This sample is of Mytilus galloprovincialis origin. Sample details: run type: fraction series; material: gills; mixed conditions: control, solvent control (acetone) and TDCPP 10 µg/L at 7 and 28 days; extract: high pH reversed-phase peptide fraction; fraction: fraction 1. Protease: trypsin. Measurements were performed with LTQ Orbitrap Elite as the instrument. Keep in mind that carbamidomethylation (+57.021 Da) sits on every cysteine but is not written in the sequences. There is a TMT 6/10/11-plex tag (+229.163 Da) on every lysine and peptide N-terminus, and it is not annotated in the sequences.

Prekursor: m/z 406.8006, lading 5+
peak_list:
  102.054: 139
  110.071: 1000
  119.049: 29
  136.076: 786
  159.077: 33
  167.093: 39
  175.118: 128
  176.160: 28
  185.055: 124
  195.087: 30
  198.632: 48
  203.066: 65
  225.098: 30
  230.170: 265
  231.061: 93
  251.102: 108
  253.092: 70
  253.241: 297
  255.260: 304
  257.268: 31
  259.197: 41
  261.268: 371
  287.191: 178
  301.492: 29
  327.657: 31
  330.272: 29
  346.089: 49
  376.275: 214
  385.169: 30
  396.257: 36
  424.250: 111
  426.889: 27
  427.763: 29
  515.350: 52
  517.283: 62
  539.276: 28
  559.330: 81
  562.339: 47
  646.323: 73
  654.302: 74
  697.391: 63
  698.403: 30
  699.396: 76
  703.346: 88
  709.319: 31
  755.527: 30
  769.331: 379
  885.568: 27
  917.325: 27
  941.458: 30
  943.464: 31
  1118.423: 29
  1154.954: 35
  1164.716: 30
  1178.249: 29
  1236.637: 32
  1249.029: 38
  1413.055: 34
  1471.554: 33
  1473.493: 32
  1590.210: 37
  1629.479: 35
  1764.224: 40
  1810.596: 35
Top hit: GHDDDYEDHGQKR
Certainty: 99%
Monoisotopic mass: 2028.9655 Da | Error: +0.5 ppm | Intensity explained: 57% | Protein: Heterogeneous nuclear ribonucleoprotein K (MGAL_10B008791, A0A8B6C7U1) | Protein's organism: Mytilus galloprovincialis | Order not fixed by the main ion series: Y6-D8, H9-K12
Identified fragments: {"110.071": "H immonium", "136.076": "Y immonium", "769.331": "b5", "230.170": "whole tag", "287.191": "b1", "102.054": "E immonium", "175.118": "y1", "424.250": "b2", "231.061": "int(DD)", "654.302": "b4", "253.092": "int(HD)", "203.066": "int(DD-CO)", "515.350": "y2-NH3", "346.089": "int(DDD)", "259.197": "a1", "167.093": "int(HG-CO)", "396.257": "a2", "327.657": "b4²⁺", "385.169": "b5²⁺", "225.098": "int(HD-CO)", "195.087": "int(HG)", "427.763": "y5²⁺", "539.276": "b3"}